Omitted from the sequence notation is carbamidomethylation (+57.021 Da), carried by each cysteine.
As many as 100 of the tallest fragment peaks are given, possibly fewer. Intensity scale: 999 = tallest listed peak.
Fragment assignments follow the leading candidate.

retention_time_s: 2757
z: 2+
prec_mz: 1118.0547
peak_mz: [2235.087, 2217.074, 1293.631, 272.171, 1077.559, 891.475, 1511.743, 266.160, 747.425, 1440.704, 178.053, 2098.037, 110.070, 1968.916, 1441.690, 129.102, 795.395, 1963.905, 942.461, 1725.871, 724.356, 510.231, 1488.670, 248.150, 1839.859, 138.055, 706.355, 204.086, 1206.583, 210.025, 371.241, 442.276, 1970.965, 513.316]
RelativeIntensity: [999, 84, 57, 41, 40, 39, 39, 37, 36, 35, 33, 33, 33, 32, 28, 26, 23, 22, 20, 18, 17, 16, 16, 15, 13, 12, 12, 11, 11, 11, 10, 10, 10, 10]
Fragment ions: 272.171 -> y2+; 371.241 -> y3+; 442.276 -> y4+; 513.316 -> y5+; 747.425 -> y7+; 891.475 -> y9+; 1077.559 -> y10+; 1206.583 -> y11+; 1293.631 -> y12+; 1440.704 -> y13+; 1511.743 -> y14+; 1725.871 -> y16+; 2098.037 -> y19+; 266.160 -> b2+; 510.231 -> b4+; 724.356 -> b6+; 795.395 -> b7+; 942.461 -> b8+; 1488.670 -> b13+; 1963.905 -> b18+; 248.150 -> b2-H2O+; 706.355 -> b6-H2O+; 2235.087 -> parent+; 110.070 -> imm. H
Match: HKEDTLAFSEWGSPHAAVPR (99%)
Chemical formula: C100H147N29O30 | Calculated monoisotopic mass: 2234.0869 Da | Precursor error: +3.6 ppm | Intensity explained: 86% | Cleavages seen: 14 of 19 | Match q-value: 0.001 | Source protein: Pancreatic polypeptide prohormone (PPY, P01298) | Organism: Homo sapiens | Order not fixed by the main ion series: E3-D4, T5-L6, G12-S13, P14-H15, P19-R20

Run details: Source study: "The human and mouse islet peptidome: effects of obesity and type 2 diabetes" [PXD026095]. The study covers Homo sapiens and Mus musculus. These peptides were analyzed without prior protease digestion. The mass spectrometer was Q Exactive.